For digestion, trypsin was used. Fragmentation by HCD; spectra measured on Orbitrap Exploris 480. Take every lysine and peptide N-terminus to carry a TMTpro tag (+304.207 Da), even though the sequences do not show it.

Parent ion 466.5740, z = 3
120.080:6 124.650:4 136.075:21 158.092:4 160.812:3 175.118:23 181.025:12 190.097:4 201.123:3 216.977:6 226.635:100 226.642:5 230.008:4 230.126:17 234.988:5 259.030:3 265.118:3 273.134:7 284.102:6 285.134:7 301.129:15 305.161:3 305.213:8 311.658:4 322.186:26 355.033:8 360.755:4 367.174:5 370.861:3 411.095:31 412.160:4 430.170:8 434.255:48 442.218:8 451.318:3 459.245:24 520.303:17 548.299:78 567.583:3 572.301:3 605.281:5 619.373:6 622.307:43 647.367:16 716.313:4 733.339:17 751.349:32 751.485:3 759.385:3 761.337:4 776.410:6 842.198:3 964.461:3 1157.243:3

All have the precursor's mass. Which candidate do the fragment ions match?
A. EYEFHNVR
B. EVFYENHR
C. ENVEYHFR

Option C: ENVEYHFR. b and y ions with a match: 3 for A, 3 for B and 12 for C.

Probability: 0.99
Peak labels: imm(F) at 120.080, imm(Y) at 136.075, y1-NH3 at 158.092, y1 at 175.118, y3²⁺ at 230.126, internal YH-CO at 273.134, internal HF at 285.134, internal YH at 301.129, y2-NH3 at 305.161, intact tag at 305.213, y4²⁺ at 311.658, y2 at 322.186, y5-H2O²⁺ at 367.174, internal EYH-H2O at 412.160, internal EYH at 430.170, b1 at 434.255, y3-NH3 at 442.218, y3 at 459.245, a2 at 520.303, b2 at 548.299, y4-NH3 at 605.281, a3 at 619.373, y4 at 622.307, b3 at 647.367, y5-H2O at 733.339, y5 at 751.349, b4-NH3 at 759.385, b4 at 776.410, y7 at 964.461